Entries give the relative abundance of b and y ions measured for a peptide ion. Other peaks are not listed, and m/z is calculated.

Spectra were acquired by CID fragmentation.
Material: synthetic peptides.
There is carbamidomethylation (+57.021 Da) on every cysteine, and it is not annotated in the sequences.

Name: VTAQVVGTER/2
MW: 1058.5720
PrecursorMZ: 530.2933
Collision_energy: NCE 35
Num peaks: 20
175.119 4 y1
201.123 18 b2
272.160 1 b3
304.162 8 y2
394.717 5 y7^2
400.219 24 b4
405.209 14 y3
430.235 35 y8^2
462.231 100 y4
480.759 12 y9^2
499.287 60 b5
561.299 99 y5
598.356 41 b6
655.377 8 b7
660.367 50 y6
756.425 3 b8
788.426 26 y7
859.463 49 y8
885.468 1 b9
960.511 4 y9

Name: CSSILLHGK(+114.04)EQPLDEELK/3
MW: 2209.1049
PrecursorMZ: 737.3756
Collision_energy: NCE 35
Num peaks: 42
248.070 13 b2
260.197 11 y2
317.158 14 y5^2
335.102 7 b3
373.700 7 y6^2
389.239 4 y3
406.210 2 b7^2
422.227 20 y7^2
434.721 3 b8^2
448.186 6 b4
486.256 2 y8^2
518.282 20 y4
550.777 9 y9^2
555.790 28 b9^2
561.270 11 b5
620.311 27 b10^2
633.309 19 y5
671.846 17 y10^2
674.354 9 b6
684.340 100 b11^2
700.357 44 y11^2
746.393 8 y6
768.886 25 y12^2
789.409 12 b13^2
811.413 13 b7
825.428 24 y13^2
843.446 98 y7
846.922 11 b14^2
868.435 8 b8
881.970 33 y14^2
911.444 11 b15^2
938.512 22 y15^2
971.504 17 y8
975.965 19 b16^2
982.028 29 y16^2
1025.544 18 y17^2
1032.507 13 b17^2
1100.547 12 y9
1110.572 3 b9
1239.615 7 b10
1367.674 4 b11
1399.706 2 y11

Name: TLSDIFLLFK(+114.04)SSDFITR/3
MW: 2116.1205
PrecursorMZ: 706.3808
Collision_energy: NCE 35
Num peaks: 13
215.139 2 b2
534.278 4 y8^2
536.319 2 y4
607.812 4 y9^2
651.346 2 y5
664.354 4 y10^2
720.896 1 y11^2
738.378 2 y6
794.430 6 y12^2
825.410 5 y7
850.972 1 y13^2
908.486 5 y14^2
952.002 100 y15^2

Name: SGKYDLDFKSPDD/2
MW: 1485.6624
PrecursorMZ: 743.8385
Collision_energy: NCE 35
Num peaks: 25
249.072 4 y2
273.156 6 b3
346.124 49 y3
433.157 46 y4
436.219 28 b4
526.233 2 y9^2
527.764 1 b9^2
551.246 33 b5
561.251 36 y5
571.280 10 b10^2
607.764 14 y10^2
619.806 12 b11^2
664.330 38 b6
671.812 30 y11^2
677.320 100 b12^2
700.322 8 y12^2
708.320 84 y6
779.357 89 b7
823.347 43 y7
926.425 53 b8
936.431 40 y8
1051.458 39 y9
1054.520 86 b9
1141.552 41 b10
1214.521 44 y10

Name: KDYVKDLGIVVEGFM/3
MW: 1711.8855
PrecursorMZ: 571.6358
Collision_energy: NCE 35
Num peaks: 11
297.127 2 y2
354.148 2 y3
483.191 5 y4
506.261 4 b4
516.790 13 b9^2
582.259 2 y5
615.858 8 b11^2
680.380 17 b12^2
681.328 8 y6
708.890 20 b13^2
782.424 100 b14^2

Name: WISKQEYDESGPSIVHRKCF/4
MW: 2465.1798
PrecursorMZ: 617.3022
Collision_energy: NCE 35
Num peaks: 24
300.171 3 b2
454.212 2 y3
468.235 2 b7^2
511.249 2 y13^3
523.782 1 y8^2
525.748 4 b8^2
565.603 3 y14^3
572.308 9 y9^2
590.269 4 b9^2
600.819 8 y10^2
608.618 7 y15^3
644.335 22 y11^2
694.002 3 y17^3
708.856 12 y12^2
714.364 2 b18^3
723.013 100 y18^3
747.372 2 y5
754.339 2 b13^2
760.707 14 y19^3
766.370 17 y13^2
767.708 5 b19^3
847.901 4 y14^2
912.423 2 y15^2
976.452 2 y16^2